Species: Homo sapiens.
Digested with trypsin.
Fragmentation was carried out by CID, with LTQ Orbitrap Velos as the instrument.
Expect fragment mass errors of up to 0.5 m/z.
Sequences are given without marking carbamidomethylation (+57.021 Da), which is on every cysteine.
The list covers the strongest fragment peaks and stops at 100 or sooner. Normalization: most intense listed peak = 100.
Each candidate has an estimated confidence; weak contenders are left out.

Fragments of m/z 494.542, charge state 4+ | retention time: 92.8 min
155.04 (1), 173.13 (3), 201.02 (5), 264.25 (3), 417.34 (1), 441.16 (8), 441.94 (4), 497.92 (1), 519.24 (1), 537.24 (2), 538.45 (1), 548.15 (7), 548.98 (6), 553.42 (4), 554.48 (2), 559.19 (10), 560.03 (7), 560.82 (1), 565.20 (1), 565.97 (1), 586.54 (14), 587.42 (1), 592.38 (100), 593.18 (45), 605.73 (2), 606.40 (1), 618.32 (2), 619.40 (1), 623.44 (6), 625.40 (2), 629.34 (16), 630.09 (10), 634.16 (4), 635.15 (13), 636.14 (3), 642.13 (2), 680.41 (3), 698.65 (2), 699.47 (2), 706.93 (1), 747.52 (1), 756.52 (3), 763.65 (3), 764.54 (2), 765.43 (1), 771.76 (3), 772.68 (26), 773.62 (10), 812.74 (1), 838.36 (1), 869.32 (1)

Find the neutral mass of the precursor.
1974.139 Da = 4 × (m/z − 1.00728).

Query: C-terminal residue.
Lysine (K).

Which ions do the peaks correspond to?
264.25 y2 | 772.68 y13^2+ | 592.38 y15^3+ | 201.02 b2 | 625.40 y11-18^2+ | 586.54 y15-18^3+ | 173.13 a2 | 680.41 a6 | 441.16 b8^2+ or y7^2+

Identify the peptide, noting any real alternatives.
AEVK[Label:2H(4)]FEGDTLVNR[Label:13C(6)]IELK[Label:2H(4)]
Confidence in the match: confident, 99%

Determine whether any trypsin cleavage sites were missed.
No.